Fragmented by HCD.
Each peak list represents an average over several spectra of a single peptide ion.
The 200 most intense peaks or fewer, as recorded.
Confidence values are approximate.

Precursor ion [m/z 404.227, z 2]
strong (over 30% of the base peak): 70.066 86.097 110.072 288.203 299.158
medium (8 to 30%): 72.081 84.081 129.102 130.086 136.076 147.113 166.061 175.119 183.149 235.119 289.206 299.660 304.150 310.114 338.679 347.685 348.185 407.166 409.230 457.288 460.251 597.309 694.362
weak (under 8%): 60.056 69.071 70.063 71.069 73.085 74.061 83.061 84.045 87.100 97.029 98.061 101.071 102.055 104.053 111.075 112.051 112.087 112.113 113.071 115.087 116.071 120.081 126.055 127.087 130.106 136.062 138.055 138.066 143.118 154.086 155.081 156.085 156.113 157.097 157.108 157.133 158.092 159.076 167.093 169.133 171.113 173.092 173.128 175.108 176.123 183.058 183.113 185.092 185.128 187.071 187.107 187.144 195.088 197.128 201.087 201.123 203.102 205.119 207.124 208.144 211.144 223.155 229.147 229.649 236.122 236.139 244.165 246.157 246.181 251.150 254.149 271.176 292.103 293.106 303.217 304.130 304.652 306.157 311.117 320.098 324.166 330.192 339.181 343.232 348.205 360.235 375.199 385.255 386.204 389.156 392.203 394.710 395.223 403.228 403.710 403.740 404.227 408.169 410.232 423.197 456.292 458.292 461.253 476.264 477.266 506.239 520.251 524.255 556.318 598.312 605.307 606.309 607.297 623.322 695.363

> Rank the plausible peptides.
IPHGDIR
Posterior probability: 98%

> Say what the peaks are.
175.119 y1+, 288.203 y2+, 460.251 y4+, 597.309 y5+, 299.158 y5++, 694.362 y6+, 347.685 y6++, 211.144 b2+, 348.205 b3+, 520.251 b5+, 157.108 y1-H2O+, 158.092 y1-NH3+, 271.176 y2-NH3+, 386.204 y3-NH3+, 338.679 y6-H2O++, 330.192 b3-H2O+, 183.149 a2+, 395.223 precursor-H2O++, 404.227 precursor++, 167.093 HG-CO internal, 195.088 HG internal, 207.124 PH-CO internal, 235.119 PH internal, 310.114 HGD internal, 407.166 PHGD internal, 423.197 HGDI internal, 70.066 imm(P), 86.097 imm(L/I), 110.072 imm(H), 112.087 imm(R-NH3), 71.069 imm(P) isotope, 87.100 imm(L/I) isotope, 111.075 imm(H) isotope, 176.123 y1+ isotope, 236.122 PH internal isotope, 289.206 y2+ isotope, 299.660 y5++ isotope, 311.117 HGD internal isotope, 339.181 y6-H2O++ isotope, 348.185 y6++ isotope, 408.169 PHGD internal isotope, 461.253 y4+ isotope, 598.312 y5+ isotope, 695.363 y6+ isotope

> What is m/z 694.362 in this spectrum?
m/z 694.362 is identified as y6+, representing the last 6 residues (PHGDIR), charge 1+.

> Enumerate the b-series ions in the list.
b2, b3 and b5.